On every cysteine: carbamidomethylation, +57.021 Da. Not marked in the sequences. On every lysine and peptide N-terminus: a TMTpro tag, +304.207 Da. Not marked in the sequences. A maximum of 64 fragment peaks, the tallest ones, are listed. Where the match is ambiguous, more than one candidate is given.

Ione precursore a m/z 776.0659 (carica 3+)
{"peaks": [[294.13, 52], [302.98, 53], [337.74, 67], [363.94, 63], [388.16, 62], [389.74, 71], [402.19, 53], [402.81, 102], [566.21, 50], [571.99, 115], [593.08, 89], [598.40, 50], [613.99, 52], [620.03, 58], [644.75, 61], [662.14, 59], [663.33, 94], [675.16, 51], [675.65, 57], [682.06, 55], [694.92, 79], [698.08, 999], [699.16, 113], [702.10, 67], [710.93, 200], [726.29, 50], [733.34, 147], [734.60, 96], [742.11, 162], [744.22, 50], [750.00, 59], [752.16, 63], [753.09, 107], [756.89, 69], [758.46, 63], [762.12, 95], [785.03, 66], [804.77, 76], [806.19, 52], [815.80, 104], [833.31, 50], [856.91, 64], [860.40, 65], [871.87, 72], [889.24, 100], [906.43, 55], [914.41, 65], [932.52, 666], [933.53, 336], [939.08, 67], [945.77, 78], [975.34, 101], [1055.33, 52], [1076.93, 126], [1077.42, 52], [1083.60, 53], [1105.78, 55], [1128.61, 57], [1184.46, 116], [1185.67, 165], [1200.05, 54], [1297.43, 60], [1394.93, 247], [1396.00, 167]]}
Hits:
- WLEAQPIGEDWFLDFR (confidence 90%)
PTMs: only the fixed ones | Elemental formula: C105[13C]7H157N23[15N]2O29 | Theoretical neutral mass: 2325.1755 Da | Precursor mass error: +0.2 ppm | Intensity explained: 45% | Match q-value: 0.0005 | Species: Mus musculus | Measured neutral mass: 2325.176 Da | Residues the ladder does not order: W1-E3, P6-I7, G8-W11, L13-F15
Marked peaks: b4++ at 402.81, b7++ at 571.99, y9++ at 593.08, y11++ at 698.08, b3 at 733.34, y12-H2O++ at 753.09, y12++ at 762.12, b11++ at 815.80, b12++ at 889.24, b5 at 932.52, b5 isotope at 933.53, b15++ at 1076.93, y9 at 1184.46

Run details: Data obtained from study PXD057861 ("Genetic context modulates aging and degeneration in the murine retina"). organism=Mus musculus. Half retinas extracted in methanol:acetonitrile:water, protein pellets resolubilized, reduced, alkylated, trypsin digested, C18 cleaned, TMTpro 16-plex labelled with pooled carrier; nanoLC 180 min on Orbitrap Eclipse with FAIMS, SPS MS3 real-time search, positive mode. Conditions of this sample: material: retina; mixed conditions: nine mouse strains at 4, 12 and 18 months, both sexes, plus pooled carrier channel. The protease here was trypsin. Fragmentation: CID; instrument: Orbitrap Eclipse. Fragment tolerance: 0.5 m/z.